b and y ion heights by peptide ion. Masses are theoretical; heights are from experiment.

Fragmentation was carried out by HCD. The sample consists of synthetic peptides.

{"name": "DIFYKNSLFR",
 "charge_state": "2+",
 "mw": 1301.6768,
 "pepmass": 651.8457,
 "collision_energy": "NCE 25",
 "peaks": [[175.12, 10, "y1"], [229.12, 29, "b2"], [322.19, 15, "y2"], [376.19, 25, "b3"], [391.20, 2, "b6 2+"], [435.27, 5, "y3"], [464.26, 15, "y7 2+"], [522.30, 32, "y4"], [537.79, 100, "y8 2+"], [539.25, 3, "b4"], [594.33, 5, "y9 2+"], [764.44, 39, "y6"], [781.39, 6, "b6"], [927.50, 46, "y7"], [981.50, 4, "b8"], [1074.57, 50, "y8"], [1128.57, 4, "b9"]]}

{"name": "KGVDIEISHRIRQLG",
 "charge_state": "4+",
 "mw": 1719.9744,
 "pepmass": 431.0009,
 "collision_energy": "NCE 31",
 "peaks": [[189.12, 1, "y2"], [285.19, 6, "b3"], [322.86, 2, "y8 3+"], [360.55, 2, "y9 3+"], [371.74, 2, "y6 2+"], [400.22, 41, "b4"], [440.27, 11, "y7 2+"], [441.26, 1, "y11 3+"], [473.28, 2, "y4"], [483.78, 78, "y8 2+"], [513.30, 21, "b5"], [540.33, 100, "y9 2+"], [586.37, 3, "y5"], [604.85, 59, "y10 2+"], [642.35, 10, "b6"], [661.39, 4, "y11 2+"], [718.90, 7, "y12 2+"]]}

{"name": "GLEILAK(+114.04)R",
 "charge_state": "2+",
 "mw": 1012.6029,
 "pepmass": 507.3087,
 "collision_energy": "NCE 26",
 "peaks": [[171.11, 48, "b2"], [175.12, 8, "y1"], [300.16, 62, "b3"], [301.19, 5, "y4 2+"], [357.73, 4, "y5 2+"], [413.24, 54, "b4"], [417.26, 18, "y2"], [422.26, 12, "y6 2+"], [478.80, 6, "y7 2+"], [488.29, 77, "y3"], [526.32, 8, "b5"], [597.36, 2, "b6"], [601.38, 100, "y4"], [714.46, 51, "y5"], [839.50, 2, "b7"], [843.50, 29, "y6"]]}